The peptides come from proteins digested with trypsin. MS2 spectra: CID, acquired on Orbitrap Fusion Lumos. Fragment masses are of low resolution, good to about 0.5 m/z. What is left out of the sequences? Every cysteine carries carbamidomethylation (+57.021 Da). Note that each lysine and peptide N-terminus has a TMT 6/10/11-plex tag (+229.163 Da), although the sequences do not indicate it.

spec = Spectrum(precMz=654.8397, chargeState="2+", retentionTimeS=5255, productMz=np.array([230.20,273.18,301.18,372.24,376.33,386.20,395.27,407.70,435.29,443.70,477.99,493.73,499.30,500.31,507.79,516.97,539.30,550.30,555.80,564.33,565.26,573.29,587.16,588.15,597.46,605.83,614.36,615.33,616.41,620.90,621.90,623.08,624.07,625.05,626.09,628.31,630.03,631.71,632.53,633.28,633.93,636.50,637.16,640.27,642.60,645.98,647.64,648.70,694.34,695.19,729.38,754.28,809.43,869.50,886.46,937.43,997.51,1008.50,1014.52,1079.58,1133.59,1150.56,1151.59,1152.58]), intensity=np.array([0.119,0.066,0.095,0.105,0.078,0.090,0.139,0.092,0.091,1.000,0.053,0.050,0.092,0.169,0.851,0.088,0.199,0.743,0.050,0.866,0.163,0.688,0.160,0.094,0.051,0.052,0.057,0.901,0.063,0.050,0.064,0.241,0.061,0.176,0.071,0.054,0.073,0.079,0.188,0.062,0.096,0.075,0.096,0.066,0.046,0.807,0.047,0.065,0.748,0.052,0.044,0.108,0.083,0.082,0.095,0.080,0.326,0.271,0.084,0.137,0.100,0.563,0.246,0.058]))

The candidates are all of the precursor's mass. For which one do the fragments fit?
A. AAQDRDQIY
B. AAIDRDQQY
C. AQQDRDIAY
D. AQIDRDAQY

A: AAQDRDQIY. Count of matched b and y ions: 14 for A, 6 for B, 5 for C and 5 for D.

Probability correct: 0.99
Marked peaks: a1 (273.18); b1 (301.18); b2 (372.24); b5++ (386.20); b6++ (443.70); b3 (500.31); b7++ (507.79); b8++ (564.33); b4-H2O (597.46); b4 (615.33); b4 isotope (616.41); prec-H2O++ (645.98); y5 (694.34); y5 isotope (695.19); y6 (809.43); b6-NH3 (869.50); b6 (886.46); y7 (937.43); b7-NH3 (997.51); y8 (1008.50); b7 (1014.52)